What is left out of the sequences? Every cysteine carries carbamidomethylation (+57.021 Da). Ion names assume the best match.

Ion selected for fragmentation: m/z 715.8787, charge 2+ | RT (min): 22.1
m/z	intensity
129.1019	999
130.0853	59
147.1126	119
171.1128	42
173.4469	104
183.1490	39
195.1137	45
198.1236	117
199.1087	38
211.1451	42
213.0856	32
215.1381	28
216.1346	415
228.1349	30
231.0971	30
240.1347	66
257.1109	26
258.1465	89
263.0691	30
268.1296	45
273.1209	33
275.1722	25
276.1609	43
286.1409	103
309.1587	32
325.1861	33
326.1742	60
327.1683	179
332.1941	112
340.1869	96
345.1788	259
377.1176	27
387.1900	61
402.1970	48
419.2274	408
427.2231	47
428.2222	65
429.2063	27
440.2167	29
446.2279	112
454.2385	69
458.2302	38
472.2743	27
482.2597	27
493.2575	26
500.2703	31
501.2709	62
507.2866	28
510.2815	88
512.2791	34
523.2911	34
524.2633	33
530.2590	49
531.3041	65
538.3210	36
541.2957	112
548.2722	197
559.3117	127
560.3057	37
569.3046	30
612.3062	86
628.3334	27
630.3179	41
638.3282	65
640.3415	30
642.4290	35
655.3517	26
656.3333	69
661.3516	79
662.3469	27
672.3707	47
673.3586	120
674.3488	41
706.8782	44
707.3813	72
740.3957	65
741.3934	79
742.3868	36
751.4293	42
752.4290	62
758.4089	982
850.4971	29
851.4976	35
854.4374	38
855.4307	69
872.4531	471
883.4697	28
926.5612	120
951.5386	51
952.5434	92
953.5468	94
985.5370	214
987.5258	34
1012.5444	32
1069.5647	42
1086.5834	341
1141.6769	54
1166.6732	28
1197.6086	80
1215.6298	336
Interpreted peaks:
147.11	y1
275.17	y2
332.19	y3
419.23	y4
548.27	y5
661.35	y6
758.41	y7
872.45	y8
985.54	y9
1086.58	y10
1215.63	y11
672.37	y12++
216.13	b2
345.18	b3
446.23	b4
559.31	b5
673.36	b6
1012.54	b9
129.10	y1-H2O
130.09	y1-NH3
258.15	y2-NH3
402.20	y4-NH3
530.26	y5-H2O
740.40	y7-H2O
854.44	y8-H2O
855.43	y8-NH3
1069.56	y10-NH3
1197.61	y11-H2O
198.12	b2-H2O
199.11	b2-NH3
327.17	b3-H2O
428.22	b4-H2O
429.21	b4-NH3
541.30	b5-H2O
655.35	b6-H2O
656.33	b6-NH3
706.88	prec-H2O++
183.15	internal PL-CO
211.15	internal PL
215.14	internal TL
228.13	internal LN
231.10	internal ET
273.12	internal SGQ
325.19	internal LNP
340.19	internal PLE
387.19	internal LESG
427.22	internal PLES
458.23	internal ETLN
612.31	internal PLESGQ
707.38	prec-H2O++ 13C
Plausible peptides:
#1 SKETLNPLESGQK	secure, 99%
Modified residues: none
Calculated monoisotopic mass: 1429.7413 Da
Precursor mass error: +1.1 ppm
Share of listed intensity explained: 75%
Species: Fusobacterium nucleatum
Observed mass: 1429.743 Da
Residues whose order the peaks leave open: none

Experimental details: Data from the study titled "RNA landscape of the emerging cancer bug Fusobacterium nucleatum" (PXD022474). Origin (species): Fusobacterium nucleatum subsp. nucleatum ATCC 23726. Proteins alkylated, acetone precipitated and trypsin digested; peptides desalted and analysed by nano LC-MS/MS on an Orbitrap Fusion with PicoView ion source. Sample details: strain: ATCC 23726. Digestion protease: trypsin. Setup: Orbitrap Fusion, HCD.